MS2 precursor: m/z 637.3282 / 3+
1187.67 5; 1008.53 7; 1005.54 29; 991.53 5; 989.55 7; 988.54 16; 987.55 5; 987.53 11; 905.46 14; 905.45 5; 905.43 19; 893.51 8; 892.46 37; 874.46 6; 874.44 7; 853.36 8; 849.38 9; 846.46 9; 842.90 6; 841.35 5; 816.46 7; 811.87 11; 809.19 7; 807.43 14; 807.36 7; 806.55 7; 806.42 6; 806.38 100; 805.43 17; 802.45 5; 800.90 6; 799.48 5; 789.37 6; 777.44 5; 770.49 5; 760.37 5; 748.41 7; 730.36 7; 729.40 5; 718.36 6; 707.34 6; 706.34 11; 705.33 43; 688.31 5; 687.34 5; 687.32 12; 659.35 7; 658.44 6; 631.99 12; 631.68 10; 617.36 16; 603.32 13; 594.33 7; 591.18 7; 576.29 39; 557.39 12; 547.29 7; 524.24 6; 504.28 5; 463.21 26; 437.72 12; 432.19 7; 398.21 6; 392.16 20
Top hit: KVFELMGSIVTEIAC(cam)GR
Reliability: 99%
Modified residues: carbamidomethylation on C15; Mass error: -9.1 ppm; Matched intensity: 57%; Bonds covered: 11 of 16; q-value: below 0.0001; Organism: Homo sapiens; Observed mass: 1908.963 Da
Assigned peaks:
y7+ 806.38
y6+ 705.33
y5+ 576.29
b8+ 892.46
b9+ 1005.54
y4+ 463.21
y3+ 392.16
b7+ 805.43
b5+ 617.36
b11++ 603.32
b8-H2O++ 437.72
y6-H2O+ 687.32
b9-H2O+ 987.53
b12-NH3++ 659.35
b6+ 748.41
b11-H2O++ 594.33
b8-H2O+ 874.46
y7-NH3+ 789.37
b4+ 504.28
b11-H2O+ 1187.67
y8+ 905.45
y6-NH3+ 688.31

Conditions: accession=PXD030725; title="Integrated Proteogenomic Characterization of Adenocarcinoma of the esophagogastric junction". Sample species: Homo sapiens. The sample: material: esophagogastric junction tissue. The proteins underwent trypsin digestion. Measurements were performed with autoflex as the instrument.